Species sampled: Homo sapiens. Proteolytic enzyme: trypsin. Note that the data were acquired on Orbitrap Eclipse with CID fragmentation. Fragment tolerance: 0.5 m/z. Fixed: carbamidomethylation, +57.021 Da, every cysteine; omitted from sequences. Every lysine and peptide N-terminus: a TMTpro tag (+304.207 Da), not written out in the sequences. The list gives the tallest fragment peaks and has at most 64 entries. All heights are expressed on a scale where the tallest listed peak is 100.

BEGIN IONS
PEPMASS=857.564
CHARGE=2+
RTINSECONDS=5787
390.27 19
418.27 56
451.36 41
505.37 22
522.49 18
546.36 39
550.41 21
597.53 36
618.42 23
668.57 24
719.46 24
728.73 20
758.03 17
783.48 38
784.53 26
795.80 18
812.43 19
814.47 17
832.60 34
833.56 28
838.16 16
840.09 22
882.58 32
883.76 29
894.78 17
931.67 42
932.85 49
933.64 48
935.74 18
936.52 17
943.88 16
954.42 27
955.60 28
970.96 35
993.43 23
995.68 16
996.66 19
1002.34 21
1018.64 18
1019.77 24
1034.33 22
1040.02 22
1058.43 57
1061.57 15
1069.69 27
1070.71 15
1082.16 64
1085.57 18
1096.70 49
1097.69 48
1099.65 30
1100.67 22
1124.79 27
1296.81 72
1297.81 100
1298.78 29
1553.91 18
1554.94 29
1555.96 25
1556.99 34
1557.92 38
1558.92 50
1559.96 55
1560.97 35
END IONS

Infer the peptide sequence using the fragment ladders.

The precursor has m/z 857.564 and charge 2+, which gives a neutral mass of 1713.113 Da.

The y-ion series, read from the C-terminus, with a start of 19.018 (water plus a proton):
y(n) 597.53: +578.51 = a stretch of undetermined residues
y(n) 783.48: +185.95 = a gap that may be W, or A + D, or E + G, or S + V (this step gives no order)
y(n) 882.58: +99.10 = V
y(n) 995.68: +113.10 = L/I
y(n) 1096.70: +101.02 = T
y(n) 1296.81: +200.11 = a gap that may be A + E, or L/I + S, or T + V (this step gives no order)
Intact peptide (MH+) less the final y ion: 417.31 = L/I with the terminal +304.21

b series, N-terminal residue first, counted from a proton (1.007):
b1 418.27: +417.26 = L/I with the terminal +304.21
b2 505.37: +87.10 = S
b3 618.42: +113.05 = L/I
b4 719.46: +101.04 = T
b5 832.60: +113.14 = L/I
b6 931.67: +99.07 = V
b7 1018.64: +86.97 = S

From b 1018.64, y 597.53 and the neutral mass: 98.96 = V

The steps fix LSLTLVSV<578.51>, where a mass stands for residues that they leave open. L stands for leucine or isoleucine, which have the same mass.

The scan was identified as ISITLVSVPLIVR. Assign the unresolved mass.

578.51 = PLIVR (calculated 578.390)
Its calculated mass is 1713.109 Da, and the precursor gives 1713.113.

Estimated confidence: confident, 99%
Explained peaks:
597.53 y5
783.48 y7
882.58 y8
995.68 y9
1096.70 y10
1296.81 y12
418.27 b1
505.37 b2
618.42 b3
719.46 b4
832.60 b5
931.67 b6
1018.64 b7
814.47 b5-H2O
1099.65 b8-H2O
390.27 a1
1100.67 b8-H2O M+1